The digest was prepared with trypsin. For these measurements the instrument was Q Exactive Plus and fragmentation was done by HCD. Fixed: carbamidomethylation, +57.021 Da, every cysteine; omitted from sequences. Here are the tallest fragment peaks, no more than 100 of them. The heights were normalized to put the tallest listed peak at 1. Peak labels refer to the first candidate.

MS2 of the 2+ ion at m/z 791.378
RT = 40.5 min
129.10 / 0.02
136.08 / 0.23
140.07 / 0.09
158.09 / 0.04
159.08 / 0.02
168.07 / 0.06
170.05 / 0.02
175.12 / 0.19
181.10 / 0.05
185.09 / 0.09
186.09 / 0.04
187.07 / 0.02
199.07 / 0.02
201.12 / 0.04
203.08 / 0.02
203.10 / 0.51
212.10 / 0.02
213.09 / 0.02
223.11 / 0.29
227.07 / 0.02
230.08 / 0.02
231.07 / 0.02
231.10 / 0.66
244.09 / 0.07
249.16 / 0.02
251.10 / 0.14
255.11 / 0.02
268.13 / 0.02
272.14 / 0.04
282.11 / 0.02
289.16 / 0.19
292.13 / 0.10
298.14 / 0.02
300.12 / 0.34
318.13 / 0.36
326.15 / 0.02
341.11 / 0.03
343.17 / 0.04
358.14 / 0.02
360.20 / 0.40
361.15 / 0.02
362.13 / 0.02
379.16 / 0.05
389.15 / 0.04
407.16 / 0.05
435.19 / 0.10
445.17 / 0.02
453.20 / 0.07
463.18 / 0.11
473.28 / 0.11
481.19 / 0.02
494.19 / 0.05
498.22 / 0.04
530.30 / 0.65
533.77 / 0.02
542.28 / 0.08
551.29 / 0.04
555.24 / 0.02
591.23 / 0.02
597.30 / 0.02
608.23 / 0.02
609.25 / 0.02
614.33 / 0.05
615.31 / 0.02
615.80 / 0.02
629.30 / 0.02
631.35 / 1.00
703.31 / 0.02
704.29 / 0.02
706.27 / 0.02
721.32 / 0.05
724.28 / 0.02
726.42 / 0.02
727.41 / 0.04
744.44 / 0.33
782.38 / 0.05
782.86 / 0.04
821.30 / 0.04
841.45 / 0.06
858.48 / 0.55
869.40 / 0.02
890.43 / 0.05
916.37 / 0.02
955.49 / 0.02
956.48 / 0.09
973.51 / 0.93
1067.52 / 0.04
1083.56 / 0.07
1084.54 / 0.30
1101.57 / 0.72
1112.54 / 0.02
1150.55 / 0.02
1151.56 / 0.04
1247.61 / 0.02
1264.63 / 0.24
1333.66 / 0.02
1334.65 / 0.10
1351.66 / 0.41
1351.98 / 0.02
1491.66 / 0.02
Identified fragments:
  175.12 y(1) +R
  289.16 y(2) +N
  360.20 y(3) +A
  473.28 y(4) +L
  530.30 y(5) +G
  631.35 y(6) +T
  744.44 y(7) +L
  858.48 y(8) +N
  973.51 y(9) +D
  1101.57 y(10) +Q
  551.29 y(10)^2+
  1264.63 y(11) +Y
  1351.66 y(12) +S
  231.10 b(2) +TE
  318.13 b(3) +S
  481.19 b(4) +Y
  609.25 b(5) +Q
  724.28 b(6) +D
  158.09 y(1)-NH3
  272.14 y(2)-NH3
  614.33 y(6)-NH3
  726.42 y(7)-H2O
  727.41 y(7)-NH3
  841.45 y(8)-NH3
  955.49 y(9)-H2O
  956.48 y(9)-NH3
  1083.56 y(10)-H2O
  1084.54 y(10)-NH3
  542.28 y(10)-H2O^2+
  1247.61 y(11)-NH3
  1333.66 y(12)-H2O
  213.09 b(2)-H2O
  300.12 b(3)-H2O
  463.18 b(4)-H2O
  706.27 b(6)-H2O
  821.30 b(7)-NH3
  203.10 a(2)
  453.20 a(4)
  782.38 prec-H2O^2+
  782.86 prec-NH3^2+
  159.08 internal-TG
  186.09 internal-AN
  223.11 internal-SY-CO
  230.08 internal-DN
  244.09 internal-QD
  251.10 internal-SY
  292.13 internal-YQ
  358.14 internal-QDN
  361.15 internal-SYQ-H2O
  379.16 internal-SYQ
  407.16 internal-YQD
  494.19 internal-SYQD
  136.08 imm Y
Assignment: TESYQDNLTGLANR [secure, 99%]
Modifications: none; Molecular formula: C65H104N20O26; Bonds covered: 12 of 13; Stretches of unproven order: T1-E2